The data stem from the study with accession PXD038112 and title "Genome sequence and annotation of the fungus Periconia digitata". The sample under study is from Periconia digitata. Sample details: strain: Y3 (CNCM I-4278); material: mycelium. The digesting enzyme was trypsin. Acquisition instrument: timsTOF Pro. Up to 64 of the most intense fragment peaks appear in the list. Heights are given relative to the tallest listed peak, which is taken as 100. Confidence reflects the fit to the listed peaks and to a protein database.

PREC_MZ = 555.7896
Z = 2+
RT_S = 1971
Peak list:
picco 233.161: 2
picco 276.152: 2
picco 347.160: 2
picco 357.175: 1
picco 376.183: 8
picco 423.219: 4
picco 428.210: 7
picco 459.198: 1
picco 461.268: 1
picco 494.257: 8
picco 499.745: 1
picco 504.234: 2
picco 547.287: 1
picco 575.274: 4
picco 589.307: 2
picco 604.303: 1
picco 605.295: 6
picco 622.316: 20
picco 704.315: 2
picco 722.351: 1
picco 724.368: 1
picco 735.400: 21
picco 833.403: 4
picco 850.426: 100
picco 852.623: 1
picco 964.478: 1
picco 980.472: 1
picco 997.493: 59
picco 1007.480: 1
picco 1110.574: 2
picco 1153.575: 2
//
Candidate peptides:
1. IFDIQAFEK - 99%
PTMs: none
Elemental formula: C53H79N11O15
Calculated monoisotopic mass: 1109.5757 Da
Neutral mass: 1109.565 Da
Residues whose order the peaks leave open: none
Matched peaks:
* 233.161 = a2
* 276.152 = y2
* 357.175 = DIQ internal
* 376.183 = b3
* 423.219 = y3
* 428.210 = DIQA internal
* 494.257 = y4
* 604.303 = y5-H2O
* 605.295 = y5-NH3
* 622.316 = y5
* 735.400 = y6
* 833.403 = y7-NH3
* 850.426 = y7
* 964.478 = b8
* 980.472 = y8-NH3
* 997.493 = y8
* 1110.574 = prec